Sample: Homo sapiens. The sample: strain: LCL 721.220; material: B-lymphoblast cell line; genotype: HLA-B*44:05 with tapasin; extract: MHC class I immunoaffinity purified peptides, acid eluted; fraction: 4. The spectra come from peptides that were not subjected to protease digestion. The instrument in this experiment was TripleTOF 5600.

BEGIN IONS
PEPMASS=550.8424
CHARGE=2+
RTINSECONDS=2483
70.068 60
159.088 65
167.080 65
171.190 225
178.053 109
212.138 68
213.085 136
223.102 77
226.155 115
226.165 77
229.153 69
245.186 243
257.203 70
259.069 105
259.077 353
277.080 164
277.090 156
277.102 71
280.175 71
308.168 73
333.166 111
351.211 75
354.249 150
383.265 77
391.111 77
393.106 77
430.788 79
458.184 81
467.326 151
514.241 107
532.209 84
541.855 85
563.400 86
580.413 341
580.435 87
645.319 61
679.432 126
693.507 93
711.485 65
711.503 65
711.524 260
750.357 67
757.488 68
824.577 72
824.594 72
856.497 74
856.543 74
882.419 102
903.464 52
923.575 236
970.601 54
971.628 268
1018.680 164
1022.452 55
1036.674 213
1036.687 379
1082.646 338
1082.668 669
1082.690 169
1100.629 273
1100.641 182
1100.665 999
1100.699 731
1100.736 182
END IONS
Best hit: EM(+15.99)LPKKLLL (fairly high, 90%)
PTMs: oxidation on M2
Precursor mass error: +2.5 ppm
Explained intensity: 15%
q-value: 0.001
From protein: Nibrin (NBN, O60934)
Taxon: Homo sapiens
Residues whose order the peaks leave open: P4-K5, K6-L7
Fragment matches: 259.077 b2-H2O, 971.628 y8, 245.186 y2, 277.090 b2, 213.085 b2-CH4SO, 856.497 b7, 308.168 b5(2+), 824.594 y7, 711.503 y6, 70.068 Imm-P